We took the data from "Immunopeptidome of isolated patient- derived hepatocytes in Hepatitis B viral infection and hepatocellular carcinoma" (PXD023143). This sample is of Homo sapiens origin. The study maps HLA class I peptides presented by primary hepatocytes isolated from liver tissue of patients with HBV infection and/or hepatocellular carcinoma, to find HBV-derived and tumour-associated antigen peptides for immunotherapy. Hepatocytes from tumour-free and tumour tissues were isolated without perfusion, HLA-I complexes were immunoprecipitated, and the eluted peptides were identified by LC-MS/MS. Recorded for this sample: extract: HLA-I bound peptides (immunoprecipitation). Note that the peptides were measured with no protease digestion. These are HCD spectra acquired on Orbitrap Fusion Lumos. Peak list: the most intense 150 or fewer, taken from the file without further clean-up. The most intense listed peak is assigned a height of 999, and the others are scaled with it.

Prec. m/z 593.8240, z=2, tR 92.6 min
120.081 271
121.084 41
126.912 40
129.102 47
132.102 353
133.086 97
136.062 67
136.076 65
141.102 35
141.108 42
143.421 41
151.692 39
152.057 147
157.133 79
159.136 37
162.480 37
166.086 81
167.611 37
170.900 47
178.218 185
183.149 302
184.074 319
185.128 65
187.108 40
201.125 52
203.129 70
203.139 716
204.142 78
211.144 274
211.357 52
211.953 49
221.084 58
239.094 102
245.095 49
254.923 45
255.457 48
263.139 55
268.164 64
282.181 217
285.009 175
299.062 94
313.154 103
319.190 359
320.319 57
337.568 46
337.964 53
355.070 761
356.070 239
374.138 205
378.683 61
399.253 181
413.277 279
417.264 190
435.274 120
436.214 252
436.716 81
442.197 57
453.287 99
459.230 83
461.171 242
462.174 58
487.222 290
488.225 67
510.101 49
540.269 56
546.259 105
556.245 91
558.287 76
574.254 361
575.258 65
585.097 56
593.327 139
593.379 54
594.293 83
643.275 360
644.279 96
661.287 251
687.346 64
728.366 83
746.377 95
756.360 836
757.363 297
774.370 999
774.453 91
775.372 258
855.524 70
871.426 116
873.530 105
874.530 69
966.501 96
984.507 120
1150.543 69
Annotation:
ion	m/z
y1 +L	132.102
y2 +A	203.139
y4 +PI	413.277
y8	855.524
b4	461.171
b5 +I	574.254
b6 +S	661.287
b7 +L	774.370
b8 +P	871.426
b9 +I	984.507
y2-H2O	185.128
b5-H2O	556.245
b6-H2O	643.275
b7-H2O	756.360
b9-H2O	966.501
a5	546.259
a7	746.377
internal LP-CO	183.149
internal IS	201.125
internal LP	211.144
internal PM[Oxidation]	245.095
internal PIA	282.181
internal PM[Oxidation]E	374.138
internal PM[Oxidation]EI	487.222
y2 isotope	204.142
b4 isotope	462.174
internal PM[Oxidation]EI isotope	488.225
b5 isotope	575.258
b6-H2O isotope	644.279
b7-H2O isotope	757.363
b7 isotope	775.372
Leading candidate: SPM[Oxidation]EISLPIAL (near certain, 99%)
Molecular formula: C53H91N11O17S; Theoretical neutral mass: 1185.6315 Da; Mass error: +1.6 ppm; Matched intensity: 54%; Backbone bonds with an ion: 8 of 10; Protein: Leukotriene A-4 hydrolase (LTA4H, P09960); Residues: 85-95; Taxon: Homo sapiens; Neutral mass: 1185.633 Da; Stretches of unproven order: S1-M3